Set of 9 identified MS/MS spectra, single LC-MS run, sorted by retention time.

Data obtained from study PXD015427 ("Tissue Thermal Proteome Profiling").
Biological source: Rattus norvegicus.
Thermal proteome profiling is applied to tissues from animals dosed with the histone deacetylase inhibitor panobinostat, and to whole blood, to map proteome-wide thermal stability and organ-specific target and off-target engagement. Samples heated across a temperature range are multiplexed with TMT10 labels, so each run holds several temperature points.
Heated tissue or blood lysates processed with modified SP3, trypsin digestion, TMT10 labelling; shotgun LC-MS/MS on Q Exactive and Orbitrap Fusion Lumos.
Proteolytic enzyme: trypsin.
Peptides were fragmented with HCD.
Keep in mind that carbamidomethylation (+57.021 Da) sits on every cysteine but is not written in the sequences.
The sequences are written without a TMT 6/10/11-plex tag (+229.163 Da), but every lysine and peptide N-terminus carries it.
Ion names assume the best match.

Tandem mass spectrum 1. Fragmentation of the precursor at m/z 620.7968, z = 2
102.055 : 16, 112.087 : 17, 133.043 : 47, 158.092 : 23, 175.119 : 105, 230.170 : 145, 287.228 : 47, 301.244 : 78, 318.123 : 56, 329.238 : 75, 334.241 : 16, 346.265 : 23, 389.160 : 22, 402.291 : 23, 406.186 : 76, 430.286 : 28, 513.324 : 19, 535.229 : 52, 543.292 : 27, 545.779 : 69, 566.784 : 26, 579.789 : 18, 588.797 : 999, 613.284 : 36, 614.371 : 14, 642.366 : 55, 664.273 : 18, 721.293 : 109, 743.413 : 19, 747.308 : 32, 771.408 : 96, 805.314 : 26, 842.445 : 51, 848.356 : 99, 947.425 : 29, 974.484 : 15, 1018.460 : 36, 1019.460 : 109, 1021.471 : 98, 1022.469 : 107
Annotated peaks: 175.119 (y1), 406.186 (y3), 535.229 (y4), 664.273 (y5), 329.238 (b1), 430.286 (b2), 158.092 (y1-NH3), 318.123 (y2-NH3), 389.160 (y3-NH3), 747.308 (y6-CH4SO), 848.356 (y7-CH4SO), 513.324 (b3-CH4SO), 642.366 (b4-CH4SO), 771.408 (b5-CH4SO), 842.445 (b6-CH4SO), 301.244 (a1), 402.291 (a2), 588.797 (p-CH4SO++), 102.055 (immonium E), 112.087 (immonium R-NH3), 133.043 (immonium C(cam)), 230.170 (cleaved tag)
Likeliest peptide: VTM[+15.9949]EEACR
Assignment confidence: firm
Runners-up: none in contention

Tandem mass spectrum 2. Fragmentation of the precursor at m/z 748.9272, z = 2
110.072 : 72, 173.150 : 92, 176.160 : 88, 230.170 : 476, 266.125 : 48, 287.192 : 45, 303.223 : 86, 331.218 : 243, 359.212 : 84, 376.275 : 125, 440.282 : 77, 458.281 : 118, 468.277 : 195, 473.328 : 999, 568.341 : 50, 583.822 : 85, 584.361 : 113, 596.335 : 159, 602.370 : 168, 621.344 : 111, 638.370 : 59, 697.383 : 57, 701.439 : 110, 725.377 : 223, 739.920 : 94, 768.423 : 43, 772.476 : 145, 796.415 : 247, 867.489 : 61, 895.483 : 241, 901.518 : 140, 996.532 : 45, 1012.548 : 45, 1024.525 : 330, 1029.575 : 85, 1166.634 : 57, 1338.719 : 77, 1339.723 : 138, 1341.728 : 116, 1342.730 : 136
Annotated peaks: 376.275 (y1), 473.328 (y2), 602.370 (y3), 701.439 (y4), 772.476 (y5), 901.518 (y6), 1029.575 (y7), 1166.634 (y8), 583.822 (y8++), 331.218 (b1), 468.277 (b2), 596.335 (b3), 725.377 (b4), 796.415 (b5), 895.483 (b6), 1024.525 (b7), 584.361 (y3-H2O), 1012.548 (y7-NH3), 303.223 (a1), 440.282 (a2), 568.341 (a3), 697.383 (a4), 768.423 (a5), 867.489 (a6), 996.532 (a7), 739.920 (p-H2O++), 266.125 (HQ internal), 110.072 (immonium H), 230.170 (cleaved tag)
Likeliest peptide: THQEAVEPK
Assignment confidence: firm
Runners-up: none in contention

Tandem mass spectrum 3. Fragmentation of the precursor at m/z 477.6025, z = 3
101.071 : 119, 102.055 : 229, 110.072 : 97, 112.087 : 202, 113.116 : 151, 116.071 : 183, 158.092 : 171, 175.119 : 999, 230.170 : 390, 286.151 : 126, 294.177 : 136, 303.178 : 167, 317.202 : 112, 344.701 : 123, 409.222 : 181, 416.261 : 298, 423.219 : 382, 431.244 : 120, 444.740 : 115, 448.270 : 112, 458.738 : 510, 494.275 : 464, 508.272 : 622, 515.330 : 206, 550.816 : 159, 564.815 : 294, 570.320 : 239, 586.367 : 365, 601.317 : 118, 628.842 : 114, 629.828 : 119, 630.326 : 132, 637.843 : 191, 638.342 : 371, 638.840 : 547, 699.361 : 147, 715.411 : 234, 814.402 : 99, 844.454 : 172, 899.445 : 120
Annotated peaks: 175.119 (y1), 303.178 (y2), 416.261 (y3), 515.330 (y4), 586.367 (y5), 715.411 (y6), 844.454 (y7), 317.202 (b1), 431.244 (b2), 294.177 (b3++), 423.219 (b5++), 458.738 (b6++), 508.272 (b7++), 564.815 (b8++), 628.842 (b9++), 158.092 (y1-NH3), 286.151 (y2-NH3), 570.320 (b3-NH3), 699.361 (b4-NH3), 899.445 (b6-NH3), 101.071 (immonium Q), 102.055 (immonium E), 112.087 (immonium R-NH3), 230.170 (cleaved tag)
Likeliest peptide: SNREEAVLQR
Assignment confidence: firm
Runners-up: none in contention

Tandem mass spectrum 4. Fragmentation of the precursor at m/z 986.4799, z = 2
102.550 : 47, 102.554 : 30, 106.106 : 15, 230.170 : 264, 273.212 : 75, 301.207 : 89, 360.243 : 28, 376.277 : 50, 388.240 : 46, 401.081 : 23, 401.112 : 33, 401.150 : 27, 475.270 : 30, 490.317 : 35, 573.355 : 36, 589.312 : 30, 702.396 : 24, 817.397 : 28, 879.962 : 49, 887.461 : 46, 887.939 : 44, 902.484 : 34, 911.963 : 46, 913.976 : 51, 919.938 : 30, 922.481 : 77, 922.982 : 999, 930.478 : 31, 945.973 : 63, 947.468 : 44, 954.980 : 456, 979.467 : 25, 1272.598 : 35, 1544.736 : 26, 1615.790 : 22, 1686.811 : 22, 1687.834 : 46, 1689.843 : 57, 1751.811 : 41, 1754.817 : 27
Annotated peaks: 376.277 (y1), 490.317 (y2), 301.207 (b1), 388.240 (b2), 475.270 (b3), 589.312 (b5), 817.397 (b9), 930.478 (b10), 573.355 (y3-CH4SO), 702.396 (y4-CH4SO), 273.212 (a1), 360.243 (a2), 902.484 (a10), 230.170 (cleaved tag)
Likeliest peptide: ASSGGGGGGLM[+15.9949]EEM[+15.9949]NK
Assignment confidence: good
Runners-up: none in contention

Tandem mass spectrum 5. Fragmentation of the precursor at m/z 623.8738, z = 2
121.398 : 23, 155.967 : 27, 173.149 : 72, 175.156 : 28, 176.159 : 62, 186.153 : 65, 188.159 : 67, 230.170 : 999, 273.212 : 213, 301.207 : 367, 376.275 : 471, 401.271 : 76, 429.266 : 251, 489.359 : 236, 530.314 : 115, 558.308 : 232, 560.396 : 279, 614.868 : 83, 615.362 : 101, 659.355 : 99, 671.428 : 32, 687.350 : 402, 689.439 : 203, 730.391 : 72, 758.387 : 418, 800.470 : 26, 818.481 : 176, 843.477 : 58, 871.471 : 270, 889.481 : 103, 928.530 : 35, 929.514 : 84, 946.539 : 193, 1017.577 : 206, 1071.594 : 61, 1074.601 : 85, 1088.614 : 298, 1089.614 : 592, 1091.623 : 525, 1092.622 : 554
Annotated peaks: 376.275 (y1), 489.359 (y2), 560.396 (y3), 689.439 (y4), 818.481 (y5), 946.539 (y6), 301.207 (b1), 429.266 (b2), 558.308 (b3), 687.350 (b4), 758.387 (b5), 871.471 (b6), 671.428 (y4-H2O), 800.470 (y5-H2O), 928.530 (y6-H2O), 929.514 (y6-NH3), 273.212 (a1), 401.271 (a2), 530.314 (a3), 659.355 (a4), 730.391 (a5), 843.477 (a6), 614.868 (p-H2O++), 615.362 (p-NH3++), 230.170 (cleaved tag)
Likeliest peptide: AQEEALK
Assignment confidence: firm
Runners-up: none in contention

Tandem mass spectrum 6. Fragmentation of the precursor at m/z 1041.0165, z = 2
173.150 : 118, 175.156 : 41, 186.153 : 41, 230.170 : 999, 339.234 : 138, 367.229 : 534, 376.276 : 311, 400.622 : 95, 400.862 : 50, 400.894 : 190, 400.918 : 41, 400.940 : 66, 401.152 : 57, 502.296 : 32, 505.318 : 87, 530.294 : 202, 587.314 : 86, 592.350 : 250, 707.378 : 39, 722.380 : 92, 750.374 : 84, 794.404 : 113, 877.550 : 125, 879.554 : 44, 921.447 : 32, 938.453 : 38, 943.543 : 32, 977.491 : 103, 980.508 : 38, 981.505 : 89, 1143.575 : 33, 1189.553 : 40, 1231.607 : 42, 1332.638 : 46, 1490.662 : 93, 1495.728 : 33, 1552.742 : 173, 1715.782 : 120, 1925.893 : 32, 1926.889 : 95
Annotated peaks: 376.276 (y1), 505.318 (y2), 592.350 (y3), 707.378 (y4), 794.404 (y5), 980.508 (y7), 1143.575 (y8), 367.229 (b1), 530.294 (b2), 587.314 (b3), 750.374 (b4), 938.453 (b6), 339.234 (a1), 502.296 (a2), 722.380 (a4), 230.170 (cleaved tag)
Likeliest peptide: HYGYTSYSVSDSEK
Assignment confidence: firm
Runners-up: none in contention

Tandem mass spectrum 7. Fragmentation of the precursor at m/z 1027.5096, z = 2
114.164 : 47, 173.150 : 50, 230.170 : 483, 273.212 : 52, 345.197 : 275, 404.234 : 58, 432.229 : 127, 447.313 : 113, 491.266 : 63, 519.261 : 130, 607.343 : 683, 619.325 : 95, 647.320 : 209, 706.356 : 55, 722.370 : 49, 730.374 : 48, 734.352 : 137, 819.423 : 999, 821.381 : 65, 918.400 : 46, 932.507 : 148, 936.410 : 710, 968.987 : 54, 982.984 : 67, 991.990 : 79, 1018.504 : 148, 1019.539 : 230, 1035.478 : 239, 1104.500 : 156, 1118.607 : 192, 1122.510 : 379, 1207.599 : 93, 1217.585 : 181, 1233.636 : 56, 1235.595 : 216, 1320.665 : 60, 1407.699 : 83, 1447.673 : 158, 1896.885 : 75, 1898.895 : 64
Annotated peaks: 447.313 (y2), 607.343 (y3), 722.370 (y4), 819.423 (y5), 932.507 (y6), 1019.539 (y7), 1118.607 (y8), 1233.636 (y9), 1320.665 (y10), 1407.699 (y11), 345.197 (b1), 432.229 (b2), 519.261 (b3), 647.320 (b4), 734.352 (b5), 821.381 (b6), 936.410 (b7), 1035.478 (b8), 1122.510 (b9), 1235.595 (b10), 1447.673 (b12), 982.984 (b14++), 918.400 (b7-H2O), 1104.500 (b9-H2O), 1217.585 (b10-H2O), 404.234 (a2), 491.266 (a3), 619.325 (a4), 706.356 (a5), 1207.599 (a10), 1018.504 (p-H2O++), 730.374 (PDCK internal), 230.170 (cleaved tag)
Likeliest peptide: DSSQSSDVSLPDCKA
Assignment confidence: firm
Runners-up: none in contention

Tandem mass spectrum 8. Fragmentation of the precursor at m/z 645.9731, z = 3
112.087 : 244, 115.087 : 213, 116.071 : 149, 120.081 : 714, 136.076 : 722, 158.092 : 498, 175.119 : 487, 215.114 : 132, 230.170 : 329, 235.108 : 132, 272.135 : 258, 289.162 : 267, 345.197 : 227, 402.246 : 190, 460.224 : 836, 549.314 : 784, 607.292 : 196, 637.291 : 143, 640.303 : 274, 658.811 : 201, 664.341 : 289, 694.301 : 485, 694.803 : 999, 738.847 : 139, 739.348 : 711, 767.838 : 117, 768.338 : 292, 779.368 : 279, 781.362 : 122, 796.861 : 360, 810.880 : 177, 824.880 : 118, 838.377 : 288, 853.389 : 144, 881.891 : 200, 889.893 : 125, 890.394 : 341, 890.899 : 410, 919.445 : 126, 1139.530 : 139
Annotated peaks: 175.119 (y1), 289.162 (y3), 402.246 (y4), 549.314 (y5), 664.341 (y6), 779.368 (y7), 738.847 (y13++), 345.197 (b1), 460.224 (b2), 607.292 (b3), 781.362 (b5), 838.377 (b6), 694.301 (b10++), 767.838 (b11++), 158.092 (y1-NH3), 215.114 (y2-NH3), 272.135 (y3-NH3), 1139.530 (b8-H2O), 640.303 (p-NH3+++), 235.108 (FS internal), 112.087 (immonium R-NH3), 120.081 (immonium F), 136.076 (immonium Y), 230.170 (cleaved tag)
Likeliest peptide: DDFSSGYRDDFLGGR
Assignment confidence: firm
Runners-up: none in contention

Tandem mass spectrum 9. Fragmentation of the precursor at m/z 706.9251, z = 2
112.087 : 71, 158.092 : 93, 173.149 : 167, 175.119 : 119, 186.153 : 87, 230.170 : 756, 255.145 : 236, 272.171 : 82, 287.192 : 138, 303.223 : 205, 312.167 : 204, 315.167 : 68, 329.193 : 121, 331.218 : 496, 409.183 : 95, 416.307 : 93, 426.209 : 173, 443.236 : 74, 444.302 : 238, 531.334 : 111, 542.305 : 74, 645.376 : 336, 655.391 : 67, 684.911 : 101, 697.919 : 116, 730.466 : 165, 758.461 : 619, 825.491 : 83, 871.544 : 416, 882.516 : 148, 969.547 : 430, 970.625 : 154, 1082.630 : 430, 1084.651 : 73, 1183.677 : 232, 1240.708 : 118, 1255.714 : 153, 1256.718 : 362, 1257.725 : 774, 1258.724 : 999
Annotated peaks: 175.119 (y1), 272.171 (y2), 329.193 (y3), 443.236 (y4), 542.305 (y5), 655.391 (y6), 825.491 (y8), 882.516 (y9), 969.547 (y10), 1082.630 (y11), 331.218 (b1), 444.302 (b2), 531.334 (b3), 645.376 (b5), 758.461 (b6), 871.544 (b7), 1084.651 (b9), 158.092 (y1-NH3), 255.145 (y2-NH3), 312.167 (y3-NH3), 426.209 (y4-NH3), 303.223 (a1), 416.307 (a2), 730.466 (a6), 697.919 (p-H2O++), 315.167 (LSGG internal), 112.087 (immonium R-NH3), 230.170 (cleaved tag)
Likeliest peptide: TLSGGIIVNGPR
Assignment confidence: firm
Runners-up: none in contention